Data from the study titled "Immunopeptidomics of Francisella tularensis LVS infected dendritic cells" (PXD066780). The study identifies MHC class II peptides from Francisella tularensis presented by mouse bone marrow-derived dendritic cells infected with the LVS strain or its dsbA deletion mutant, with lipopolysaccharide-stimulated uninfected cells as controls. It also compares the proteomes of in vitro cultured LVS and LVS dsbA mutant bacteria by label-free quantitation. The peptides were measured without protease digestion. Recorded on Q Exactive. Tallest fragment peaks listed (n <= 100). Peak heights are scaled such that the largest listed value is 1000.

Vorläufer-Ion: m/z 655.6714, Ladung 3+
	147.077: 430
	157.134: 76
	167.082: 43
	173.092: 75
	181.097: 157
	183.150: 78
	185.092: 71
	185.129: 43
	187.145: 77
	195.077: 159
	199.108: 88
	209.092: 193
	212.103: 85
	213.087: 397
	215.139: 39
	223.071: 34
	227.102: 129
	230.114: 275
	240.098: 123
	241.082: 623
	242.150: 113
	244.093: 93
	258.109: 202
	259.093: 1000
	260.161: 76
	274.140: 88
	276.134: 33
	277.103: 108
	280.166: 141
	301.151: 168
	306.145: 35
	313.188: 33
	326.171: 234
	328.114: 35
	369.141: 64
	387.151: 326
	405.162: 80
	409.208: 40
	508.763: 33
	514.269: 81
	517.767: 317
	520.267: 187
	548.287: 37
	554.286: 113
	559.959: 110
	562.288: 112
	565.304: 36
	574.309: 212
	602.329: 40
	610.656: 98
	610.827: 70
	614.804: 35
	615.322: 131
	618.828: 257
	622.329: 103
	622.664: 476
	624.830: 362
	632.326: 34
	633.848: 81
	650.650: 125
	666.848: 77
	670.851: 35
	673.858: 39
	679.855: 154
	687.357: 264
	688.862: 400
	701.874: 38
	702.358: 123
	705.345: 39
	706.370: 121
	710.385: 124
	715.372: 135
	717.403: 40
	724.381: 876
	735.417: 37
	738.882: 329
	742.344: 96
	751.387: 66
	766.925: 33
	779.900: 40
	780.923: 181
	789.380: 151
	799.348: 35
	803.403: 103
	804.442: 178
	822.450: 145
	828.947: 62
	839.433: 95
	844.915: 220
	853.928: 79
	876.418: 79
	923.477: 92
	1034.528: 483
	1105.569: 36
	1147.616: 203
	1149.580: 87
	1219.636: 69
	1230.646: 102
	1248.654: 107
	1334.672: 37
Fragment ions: y_2 +EE (277.103) | y_3 +Q (405.162) | b_6 (735.417) | b_7 +S (822.450) | b_9 +PD (1034.528) | b_9^2 (517.767) | b_10 +I (1147.616) | b_10^2 (574.309) | b_11 +T (1248.654) | b_11^2 (624.830) | b_12^2 +Q (688.862) | b_13^2 +A (724.381) | b_14^2 +L (780.923) | y_2-H2O (259.093) | y_3-H2O (387.151) | b_6-H2O (717.403) | b_7-H2O (804.442) | b_9-H2O^2 (508.763) | b_10-H2O^2 (565.304) | b_11-H2O (1230.646) | b_12-H2O^2 (679.855) | b_13-H2O^2 (715.372) | int. TQA (301.151) | int. QAL (313.188) | int. PDI (326.171)
Putative peptide: LKRSYSSPDITQALQEE (prob. 99%)
Mods: none; Molecular formula: C84H137N23O31; Calculated monoisotopic mass: 1963.9851 Da; Intensity explained: 40%; Backbone bonds with an ion: 9 of 16; Protein: Ubiquitin carboxyl-terminal hydrolase 8 (Usp8, Q80U87); Position in protein: 675-691; Species: Mus musculus